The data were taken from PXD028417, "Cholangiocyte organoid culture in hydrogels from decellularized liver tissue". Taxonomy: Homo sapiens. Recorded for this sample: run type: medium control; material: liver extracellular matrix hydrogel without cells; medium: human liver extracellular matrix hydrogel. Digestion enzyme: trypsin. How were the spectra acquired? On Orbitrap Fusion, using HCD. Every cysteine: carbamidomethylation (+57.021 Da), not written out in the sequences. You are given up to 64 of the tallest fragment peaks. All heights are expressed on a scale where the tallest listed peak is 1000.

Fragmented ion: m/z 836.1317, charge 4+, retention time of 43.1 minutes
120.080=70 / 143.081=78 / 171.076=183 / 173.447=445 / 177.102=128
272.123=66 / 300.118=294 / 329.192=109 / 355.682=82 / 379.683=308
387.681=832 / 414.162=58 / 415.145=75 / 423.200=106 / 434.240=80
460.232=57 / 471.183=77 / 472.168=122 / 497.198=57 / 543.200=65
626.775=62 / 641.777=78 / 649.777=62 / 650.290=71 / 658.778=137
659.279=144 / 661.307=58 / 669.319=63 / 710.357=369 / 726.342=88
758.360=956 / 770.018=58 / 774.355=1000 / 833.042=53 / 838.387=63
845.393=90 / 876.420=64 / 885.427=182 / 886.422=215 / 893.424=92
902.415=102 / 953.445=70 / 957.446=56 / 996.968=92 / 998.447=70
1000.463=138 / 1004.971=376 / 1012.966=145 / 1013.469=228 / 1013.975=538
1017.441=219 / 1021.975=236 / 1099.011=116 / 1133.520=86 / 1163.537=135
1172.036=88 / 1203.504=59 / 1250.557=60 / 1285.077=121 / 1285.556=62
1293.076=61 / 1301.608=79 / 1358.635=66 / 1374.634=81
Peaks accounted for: 329.192 y3 +GPR, 661.307 y6 +GQM(ox), 774.355 y7 +P(ox), 387.681 y7 2+, 845.393 y8 +A, 423.200 y8 2+, 902.415 y9 +G, 1133.520 b13, 1301.608 b15 +PA, 1358.635 b16 +G, 885.427 b20 2+, 1013.975 b23 2+ +P(ox)GS, 1099.011 b25 2+ +P(ox)G, 1163.537 b26 2+ +E, 833.042 b28 3+ +NG, 710.357 y7-CH4SO, 355.682 y7-CH4SO 2+, 649.777 y13-NH3 2+, 876.420 b20-H2O 2+, 1004.971 b23-H2O 2+, 177.102 a2, 143.081 internal-P(ox)G-CO, 171.076 internal-P(ox)G, 300.118 internal-GEP(ox), 414.162 internal-P(ox)GEN, 471.183 internal-P(ox)GENG, 120.080 imm. F
Peptide call: GFSGLDGAKGDAGPAGPKGEP(ox)GSP(ox)GENGAP(ox)GQM(ox)GPR (10%); alternatively GFSGLDGAKGDAGPAGP(ox)KGEP(ox)GSP(ox)GENGAP(ox)GQMGPR (10%); alternatively GFSGLDGAKGDAGP(ox)AGPKGEP(ox)GSP(ox)GENGAP(ox)GQMGPR (10%)
Positional isomers that this scan does not fully resolve.